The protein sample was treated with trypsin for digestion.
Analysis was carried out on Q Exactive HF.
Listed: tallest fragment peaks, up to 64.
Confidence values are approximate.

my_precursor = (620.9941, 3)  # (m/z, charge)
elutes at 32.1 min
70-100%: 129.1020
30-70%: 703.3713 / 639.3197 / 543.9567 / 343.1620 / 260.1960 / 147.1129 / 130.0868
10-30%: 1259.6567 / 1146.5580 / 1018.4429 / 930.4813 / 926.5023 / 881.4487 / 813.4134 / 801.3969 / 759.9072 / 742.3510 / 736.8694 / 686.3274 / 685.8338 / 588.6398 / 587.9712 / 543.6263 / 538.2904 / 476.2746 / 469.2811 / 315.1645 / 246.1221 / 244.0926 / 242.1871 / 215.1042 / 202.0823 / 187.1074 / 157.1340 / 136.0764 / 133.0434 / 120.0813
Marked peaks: 129.1020 y1-H2O, 130.0868 y1-NH3, 147.1129 y1, 187.1074 a2, 215.1042 b2, 242.1871 y2-H2O, 244.0926 int DQ, 260.1960 y2, 315.1645 a3, 343.1620 b3, 476.2746 y4, 538.2904 y9++, 587.9712 y15+++, 639.3197 y11++, 703.3713 y12++, 736.8694 b13++, 759.9072 y13++, 801.3969 b14++, 881.4487 y15++, 930.4813 y8-NH3
Top hit: VDQLKSDQSRLDSELK (confident)
Modified residues: none
Molecular formula: C77H133N23O30
Calculated monoisotopic mass: 1859.9589 Da
Matched intensity: 66%
Bond coverage: 10 of 15
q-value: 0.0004
Protein: Keratin, type II cytoskeletal 1 (KRT1, P04264)
Observed mass: 1859.960 Da
Residues the ladder does not order: S6-D7, Q8-D12